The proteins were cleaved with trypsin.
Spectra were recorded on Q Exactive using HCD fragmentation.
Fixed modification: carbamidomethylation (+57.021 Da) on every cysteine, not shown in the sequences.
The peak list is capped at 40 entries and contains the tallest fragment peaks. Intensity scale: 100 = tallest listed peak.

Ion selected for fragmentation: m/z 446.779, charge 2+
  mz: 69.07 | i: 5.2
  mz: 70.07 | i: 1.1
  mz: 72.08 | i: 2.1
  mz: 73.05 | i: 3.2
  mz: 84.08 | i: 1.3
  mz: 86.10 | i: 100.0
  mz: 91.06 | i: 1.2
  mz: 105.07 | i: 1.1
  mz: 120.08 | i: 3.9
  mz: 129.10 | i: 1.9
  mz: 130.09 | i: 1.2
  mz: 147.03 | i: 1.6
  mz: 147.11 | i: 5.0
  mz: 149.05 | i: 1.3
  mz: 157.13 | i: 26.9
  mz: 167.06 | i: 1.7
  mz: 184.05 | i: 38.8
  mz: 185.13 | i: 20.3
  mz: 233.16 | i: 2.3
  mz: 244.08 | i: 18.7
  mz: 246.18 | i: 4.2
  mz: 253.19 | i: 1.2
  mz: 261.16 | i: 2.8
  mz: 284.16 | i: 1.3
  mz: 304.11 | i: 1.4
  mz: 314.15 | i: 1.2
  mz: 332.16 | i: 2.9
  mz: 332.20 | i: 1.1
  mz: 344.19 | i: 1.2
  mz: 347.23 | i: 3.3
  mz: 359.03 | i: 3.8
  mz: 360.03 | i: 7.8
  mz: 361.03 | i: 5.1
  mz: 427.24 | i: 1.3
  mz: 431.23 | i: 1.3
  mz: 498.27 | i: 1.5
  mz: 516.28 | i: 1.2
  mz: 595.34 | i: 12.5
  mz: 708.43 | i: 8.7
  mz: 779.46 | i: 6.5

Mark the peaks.
* 147.11 = y1
* 246.18 = y2
* 347.23 = y3
* 595.34 = y5
* 708.43 = y6
* 779.46 = y7
* 185.13 = b2
* 129.10 = y1-H2O
* 130.09 = y1-NH3
* 157.13 = a2
* 233.16 = int IF-CO
* 261.16 = int IF
* 332.20 = int AIF
* 72.08 = V immonium
* 84.08 = K-NH3 immonium
* 86.10 = L/I immonium
* 120.08 = F immonium

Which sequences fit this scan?
1. IAIFTTVK - 99%

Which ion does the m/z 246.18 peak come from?
The signal at m/z 246.18 is annotated y2: the last 2 residues (VK), charge 1+.

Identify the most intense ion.
mz=86.10; ion=L/I immonium; description=the immonium ion of leucine or isoleucine

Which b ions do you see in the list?
b2.